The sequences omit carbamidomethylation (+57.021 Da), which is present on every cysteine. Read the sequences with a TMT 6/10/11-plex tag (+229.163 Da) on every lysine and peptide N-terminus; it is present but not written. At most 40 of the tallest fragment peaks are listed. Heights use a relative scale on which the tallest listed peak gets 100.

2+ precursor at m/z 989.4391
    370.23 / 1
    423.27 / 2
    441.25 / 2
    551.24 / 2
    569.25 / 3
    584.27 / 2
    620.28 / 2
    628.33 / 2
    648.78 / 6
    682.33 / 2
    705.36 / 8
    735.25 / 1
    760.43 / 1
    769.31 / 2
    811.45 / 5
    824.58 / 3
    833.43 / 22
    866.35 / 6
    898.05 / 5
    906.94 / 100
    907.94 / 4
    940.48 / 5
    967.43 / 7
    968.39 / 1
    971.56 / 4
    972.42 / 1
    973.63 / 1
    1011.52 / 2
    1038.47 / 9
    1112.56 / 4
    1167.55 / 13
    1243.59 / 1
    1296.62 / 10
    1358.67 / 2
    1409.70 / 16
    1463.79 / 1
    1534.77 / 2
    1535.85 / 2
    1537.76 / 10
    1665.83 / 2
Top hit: CTEDMTAEELQQFF, very high, 99%
Modifications: only the fixed ones
Calculated monoisotopic mass: 1976.8699 Da
Matched intensity: 74%
Bond coverage: 10 of 13
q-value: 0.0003
Protein: TAR DNA-binding protein 43 (Tardbp, A0A8I6GLU8)
Species: Rattus norvegicus
Cleavage: one end was not made by the enzyme
Order not fixed by the main ion series: C1-E3, D4-M5
Labelled peaks: y3-H2O 423.27 | y3 441.25 | y4-H2O 551.24 | y4 569.25 | b3 620.28 | y5 682.33 | y6 811.45 | b5 866.35 | b13^2 906.94 | y7 940.48 | b6 967.43 | b6 13C 968.39 | b7 1038.47 | y9 1112.56 | b8 1167.55 | b9 1296.62 | b10 1409.70 | b11 1537.76 | b12 1665.83

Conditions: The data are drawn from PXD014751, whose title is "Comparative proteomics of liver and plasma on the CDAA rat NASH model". Sample source (organism): Rattus norvegicus. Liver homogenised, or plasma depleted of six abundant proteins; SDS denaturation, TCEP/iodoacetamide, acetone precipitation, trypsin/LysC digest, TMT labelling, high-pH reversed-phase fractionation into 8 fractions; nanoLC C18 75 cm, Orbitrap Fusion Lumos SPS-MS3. Sample details: strain: Han Wistar (RjHan:WI); time: 12 weeks on diet; diet: CDAA and CSAA animals mixed in one TMT plex. Enzyme used for proteolysis: trypsin. Fragmentation was carried out by CID, with Orbitrap Fusion Lumos as the instrument. MS2 resolution: low (0.5 m/z tolerance).